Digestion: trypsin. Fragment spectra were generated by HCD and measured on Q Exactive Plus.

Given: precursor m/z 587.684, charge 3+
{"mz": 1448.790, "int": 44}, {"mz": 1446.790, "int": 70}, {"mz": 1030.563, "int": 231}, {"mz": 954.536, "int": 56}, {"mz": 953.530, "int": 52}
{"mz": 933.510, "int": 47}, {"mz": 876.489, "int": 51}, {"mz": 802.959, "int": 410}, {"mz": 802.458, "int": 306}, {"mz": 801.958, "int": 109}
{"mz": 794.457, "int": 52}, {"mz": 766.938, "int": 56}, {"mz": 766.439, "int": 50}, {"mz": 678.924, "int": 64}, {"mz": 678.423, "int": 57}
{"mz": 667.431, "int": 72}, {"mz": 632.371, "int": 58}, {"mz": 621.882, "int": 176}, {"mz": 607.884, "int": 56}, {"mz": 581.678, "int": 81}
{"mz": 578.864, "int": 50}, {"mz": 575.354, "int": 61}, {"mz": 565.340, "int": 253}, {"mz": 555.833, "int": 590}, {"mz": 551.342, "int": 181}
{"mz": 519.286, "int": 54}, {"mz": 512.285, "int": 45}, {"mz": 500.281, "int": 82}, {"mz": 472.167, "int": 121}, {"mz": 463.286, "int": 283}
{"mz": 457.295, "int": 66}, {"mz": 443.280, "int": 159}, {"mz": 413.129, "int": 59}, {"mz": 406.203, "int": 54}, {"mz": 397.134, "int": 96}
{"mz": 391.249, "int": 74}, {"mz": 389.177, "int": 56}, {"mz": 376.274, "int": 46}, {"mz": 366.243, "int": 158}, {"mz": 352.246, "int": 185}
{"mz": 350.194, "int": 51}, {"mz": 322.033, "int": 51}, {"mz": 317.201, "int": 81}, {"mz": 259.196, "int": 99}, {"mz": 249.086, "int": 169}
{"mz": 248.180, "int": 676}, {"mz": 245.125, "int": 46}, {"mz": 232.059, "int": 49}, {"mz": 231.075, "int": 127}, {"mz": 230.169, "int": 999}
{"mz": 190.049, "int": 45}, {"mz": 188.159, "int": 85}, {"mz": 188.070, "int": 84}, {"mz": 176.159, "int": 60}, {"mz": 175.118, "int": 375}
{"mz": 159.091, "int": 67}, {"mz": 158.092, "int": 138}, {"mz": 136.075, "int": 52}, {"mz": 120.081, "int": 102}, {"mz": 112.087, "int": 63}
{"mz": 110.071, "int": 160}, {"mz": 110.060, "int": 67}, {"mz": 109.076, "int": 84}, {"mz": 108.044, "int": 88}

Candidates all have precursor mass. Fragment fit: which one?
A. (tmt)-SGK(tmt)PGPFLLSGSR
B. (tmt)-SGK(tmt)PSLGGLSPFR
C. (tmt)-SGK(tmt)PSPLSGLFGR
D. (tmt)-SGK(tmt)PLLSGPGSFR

(tmt)-SGK(tmt)PGPFLLSGSR, labeled A. Matched b and y ion counts: 13 for A, 5 for B, 5 for C and 5 for D.

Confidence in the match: very high, 99%
Peak identities: 175.118 y1 +R, 406.203 y4 +SGS, 519.286 y5 +L, 632.371 y6 +L, 876.489 y8 +PF, 933.510 y9 +G, 1030.563 y10 +P, 317.201 b1 +(tmt)-S, 366.243 b3++ +GK(tmt), 443.280 b5++ +PG, 565.340 b7++ +PF, 621.882 b8++ +L, 678.423 b9++ +L, 158.092 y1-NH3, 245.125 y2-NH3, 389.177 y4-NH3, 581.678 precursor-H2O+++, 512.285 internal-PGPFL, 112.087 imm(R-NH3), 120.081 imm(F), 230.169 whole tag, 678.924 b9++ 13C